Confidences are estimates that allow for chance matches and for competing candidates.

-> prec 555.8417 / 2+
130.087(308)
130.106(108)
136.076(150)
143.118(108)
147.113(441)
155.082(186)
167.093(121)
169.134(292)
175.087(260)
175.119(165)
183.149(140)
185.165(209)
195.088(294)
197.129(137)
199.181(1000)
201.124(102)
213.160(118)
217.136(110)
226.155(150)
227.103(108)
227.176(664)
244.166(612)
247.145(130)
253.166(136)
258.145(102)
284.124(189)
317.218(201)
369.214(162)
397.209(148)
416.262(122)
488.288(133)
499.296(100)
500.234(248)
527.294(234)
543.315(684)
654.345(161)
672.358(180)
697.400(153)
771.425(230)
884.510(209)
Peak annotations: y(1) = 147.11 | y(3) = 317.22 | y(5) = 543.32 | y(6) = 672.36 | y(7) = 771.43 | y(8) = 884.51 | y(9)(2+) = 499.30 | b(2) = 227.18 | y(1)-NH3 = 130.09 | y(6)-H2O = 654.35 | a(2) = 199.18 | int. LV-CO = 185.17 | int. LV = 213.16 | int. EP = 227.10 | int. PEG = 284.12 | int. PEGI = 397.21
Possible peptides:
* LLLVEPEGIK (99%)
PTMs: none
Theoretical neutral mass: 1109.6696 Da
Error: -0.7 ppm
Explained intensity: 53%
Measured neutral mass: 1109.669 Da
Residues whose order the peaks leave open: P6-E7, G8-I9

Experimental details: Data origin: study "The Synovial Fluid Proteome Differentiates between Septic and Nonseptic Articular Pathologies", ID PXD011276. The sample was taken from Equus caballus. Conditions of this sample: material: synovial fluid; health: osteochondrosis; extract: ProteoMiner low-abundance protein enrichment, on-bead tryptic digest. The enzyme used for digestion was trypsin. Measured on Q Exactive.